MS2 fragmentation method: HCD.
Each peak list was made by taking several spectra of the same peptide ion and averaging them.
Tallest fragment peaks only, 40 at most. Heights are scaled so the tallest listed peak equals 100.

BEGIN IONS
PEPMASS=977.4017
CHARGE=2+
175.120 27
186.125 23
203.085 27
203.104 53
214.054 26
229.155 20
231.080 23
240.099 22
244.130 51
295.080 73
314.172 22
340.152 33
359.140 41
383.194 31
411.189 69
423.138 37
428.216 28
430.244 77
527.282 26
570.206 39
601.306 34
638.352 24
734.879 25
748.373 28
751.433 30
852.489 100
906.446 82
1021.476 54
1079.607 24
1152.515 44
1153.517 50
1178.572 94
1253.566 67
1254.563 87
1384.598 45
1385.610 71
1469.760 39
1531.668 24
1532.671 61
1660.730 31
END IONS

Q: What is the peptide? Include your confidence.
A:
* M[Oxidation]M[Oxidation]QFMTMDGTFGNPASR (0.99)

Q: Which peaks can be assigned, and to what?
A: 1254.563 -> y12+ 13C | 906.446 -> y9+ | 430.244 -> y4+ | 295.080 -> b2+ | 1385.610 -> y13+ 13C | 1253.566 -> y12+ | 1021.476 -> y10+ | 1153.517 -> y11+ 13C | 1384.598 -> y13+ | 1152.515 -> y11+ | 359.140 -> b3-CH4SO+ | 570.206 -> b4+ | 423.138 -> b3+ | 601.306 -> y6+ | 748.373 -> y7+ | 175.120 -> y1+ | 1531.668 -> y14+ | 231.080 -> b2-CH4SO+

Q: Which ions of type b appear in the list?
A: b2, b3 and b4.